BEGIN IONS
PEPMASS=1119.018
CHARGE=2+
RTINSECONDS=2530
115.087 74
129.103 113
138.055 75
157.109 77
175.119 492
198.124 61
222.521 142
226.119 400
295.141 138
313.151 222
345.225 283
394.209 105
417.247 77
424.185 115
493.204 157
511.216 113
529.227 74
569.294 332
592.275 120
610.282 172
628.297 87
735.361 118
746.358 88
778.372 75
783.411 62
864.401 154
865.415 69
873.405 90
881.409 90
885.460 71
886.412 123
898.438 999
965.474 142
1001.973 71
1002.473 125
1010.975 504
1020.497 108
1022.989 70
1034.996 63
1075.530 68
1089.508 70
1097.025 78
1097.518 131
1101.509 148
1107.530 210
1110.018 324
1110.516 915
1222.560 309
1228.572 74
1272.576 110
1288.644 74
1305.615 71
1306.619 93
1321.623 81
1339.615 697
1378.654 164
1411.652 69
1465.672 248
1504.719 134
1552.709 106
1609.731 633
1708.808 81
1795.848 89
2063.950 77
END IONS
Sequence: Q(deam)SPQSVGSSGVDSGVESTSDGLR
Match confidence: 50%
Runners-up: QSPQSVGSSGVDSGVESTSDGLR selected as M+1 [35%]; other [15%]
Peaks accounted for for the leading candidate: {"y1-18": 157.109, "y1": 175.119, "int. PQ-28": 198.124, "int. PQ": 226.119, "int. SPQ-18": 295.141, "int. SPQ": 313.151, "y3": 345.225, "b4-18": 424.185, "b5-18": 511.216, "b5": 529.227, "b6-18": 610.282, "b6": 628.297, "y7": 735.361, "y8": 864.401, "y21-18^2": 1001.973, "y10-18": 1002.473, "y21^2": 1010.975, "y10": 1020.497, "y11-18": 1089.508, "y11": 1107.530, "precursor-18^2": 1110.018, "precursor-17^2": 1110.516, "y12": 1222.560, "y13": 1321.623, "y14": 1378.654, "y15": 1465.672, "y16": 1552.709, "y17": 1609.731, "y18": 1708.808, "y19": 1795.848}
Likely also present: RQTSGGPVDASSEYQQELER, 2+, precursor 1119.03. Ions: y3 417.247, b8 783.411, b9 898.438, y7 965.474, b13 1272.576, y11 1339.615

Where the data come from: The sample was sourced from Homo sapiens. Conditions of this sample: material: bladder tissue; method: LC-MS/MS, Q Exactive HF. The fragmentation method was HCD.